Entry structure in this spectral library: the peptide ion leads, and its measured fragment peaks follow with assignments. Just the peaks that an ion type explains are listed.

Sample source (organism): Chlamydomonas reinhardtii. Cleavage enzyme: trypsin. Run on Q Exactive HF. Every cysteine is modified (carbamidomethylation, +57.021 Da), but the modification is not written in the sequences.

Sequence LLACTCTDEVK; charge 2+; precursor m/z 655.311
mz 1083.4489 y 999 ion y9
mz 129.1023 y 393 ion y1-H2O
mz 852.3760 y 175 ion y7
mz 751.3246 y 136 ion y6
mz 199.1807 y 122 ion a2
mz 147.1127 y 66 ion y1
mz 375.2253 y 43 ion y3
mz 130.0864 y 36 ion y1-NH3
Assignment confidence: near certain, 98%

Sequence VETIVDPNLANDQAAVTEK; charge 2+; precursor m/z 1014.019
mz 1370.6949 y 999 ion y13
mz 1485.7180 y 439 ion y14
mz 1046.5128 y 154 ion y10
mz 312.1543 y 100 ion b3-H2O
mz 330.1663 y 100 ion b3
mz 975.4797 y 98 ion y9
mz 425.2390 y 51 ion b4-H2O
mz 377.2036 y 41 ion y3
mz 229.1178 y 38 ion b2
mz 443.2508 y 35 ion b4
mz 415.2556 y 27 ion a4
mz 187.1436 y 20 ion internal TI-CO
mz 429.2322 y 19 ion internal TIVD
mz 344.1821 y 19 ion internal ETI
mz 215.1390 y 18 ion internal TI
mz 325.1872 y 17 ion internal PNL
mz 231.0974 y 11 ion internal ET
Assignment confidence: near certain, 99%